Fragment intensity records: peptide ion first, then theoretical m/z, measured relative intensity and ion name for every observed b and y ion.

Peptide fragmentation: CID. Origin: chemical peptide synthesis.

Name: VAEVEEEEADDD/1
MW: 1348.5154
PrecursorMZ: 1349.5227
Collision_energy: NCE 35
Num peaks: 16
399.2238 30 b4
435.1358 20 y4
528.2664 40 b5
564.1784 10 y5
657.3090 220 b6
693.2209 80 y6
786.3516 440 b7
822.2635 90 y7
915.3942 629 b8
951.3062 120 y8
986.4313 949 b9
1050.3745 80 y9
1101.4583 999 b10
1179.4171 30 y10
1216.4852 869 b11
1250.4542 20 y11

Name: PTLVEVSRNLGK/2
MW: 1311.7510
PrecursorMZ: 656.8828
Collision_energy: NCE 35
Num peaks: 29
199.1077 20 b2
204.1343 80 y2
312.1918 280 b3
317.2183 60 y3
337.7008 10 y6 2+
387.2350 10 y7 2+
411.2602 230 b4
431.2613 70 y4
441.7558 40 b8 2+
451.7563 60 y8 2+
498.7773 180 b9 2+
501.2906 170 y9 2+
540.3028 180 b5
555.3193 90 b10 2+
557.8326 380 y10 2+
583.8300 160 b11 2+
587.3624 150 y5
608.3564 130 y11 2+
639.3712 669 b6
674.3944 460 y6
726.4033 50 b7
773.4628 480 y7
882.5043 110 b8
902.5054 999 y8
996.5472 130 b9
1001.5738 350 y9
1109.6313 360 b10
1114.6578 180 y10
1166.6528 190 b11

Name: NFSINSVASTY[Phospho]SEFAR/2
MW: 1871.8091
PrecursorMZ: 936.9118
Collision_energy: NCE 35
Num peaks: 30
349.1506 20 b3
393.2245 60 y3
462.2347 30 b4
522.2671 40 y4
576.2776 40 b5
605.7606 20 y10 2+
609.2991 140 y5
649.2767 30 y11 2+
663.3097 40 b6
706.2981 20 y12 2+
762.3781 150 b7
806.3561 140 y14 2+
833.4152 130 b8
852.3287 220 y6
879.8904 90 y15 2+
920.4472 270 b9
953.3765 190 y7
1021.4949 30 b10
1040.4084 639 y8
1111.4456 999 y9
1210.5140 160 y10
1264.5245 30 b11
1297.5460 190 y11
1351.5566 20 b12
1411.5890 280 y12
1480.5991 30 b13
1524.6730 40 y13
1611.7051 40 y14
1627.6676 20 b14
1698.7047 30 b15

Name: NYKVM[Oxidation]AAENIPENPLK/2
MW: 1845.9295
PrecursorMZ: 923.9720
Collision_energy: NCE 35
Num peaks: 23
357.2496 80 y3
406.2085 90 b3
471.2926 90 y4
505.2769 120 b4
600.3351 20 y5
652.3123 50 b5
697.3879 999 y6
723.3494 60 b6
745.8508 20 b13 2+
794.3865 100 b7
810.4720 80 y7
850.9193 20 b15 2+
866.9506 110 y15 2+
1037.4720 40 b9
1053.5575 140 y9
1124.5946 150 y10
1150.5562 480 b10
1195.6317 130 y11
1247.6089 10 b11
1342.6671 170 y12
1376.6515 40 b12
1441.7356 210 y13
1490.6945 70 b13

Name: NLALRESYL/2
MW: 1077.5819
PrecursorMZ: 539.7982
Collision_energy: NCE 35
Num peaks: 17
228.1343 200 b2
295.1652 140 y2
299.1714 170 b3
382.1973 10 y3
392.7192 20 b7 2+
412.2554 60 b4
426.2347 30 y7 2+
474.2509 290 b8 2+
482.7767 40 y8 2+
511.2399 999 y4
568.3566 70 b5
667.3409 180 y5
697.3992 40 b6
780.4250 310 y6
784.4312 230 b7
851.4622 699 y7
947.4945 190 b8

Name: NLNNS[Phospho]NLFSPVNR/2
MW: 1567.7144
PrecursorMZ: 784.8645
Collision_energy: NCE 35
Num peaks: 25
289.1619 60 y2
342.1772 30 b3
360.1954 10 y6 2+
388.2303 40 y3
416.7374 30 y7 2+
456.2201 30 b4
485.2831 999 y4
557.2581 30 y9 2+
572.3151 919 y5
614.2795 390 y10 2+
623.2185 70 b5
671.3010 130 y11 2+
719.3835 420 y6
727.8430 529 y12 2+
737.2614 100 b6
832.4676 80 y7
850.3455 100 b7
946.5105 40 y8
997.4139 90 b8
1084.4459 110 b9
1113.5089 50 y9
1227.5518 40 y10
1280.5671 50 b11
1341.5947 40 y11
1394.6100 30 b12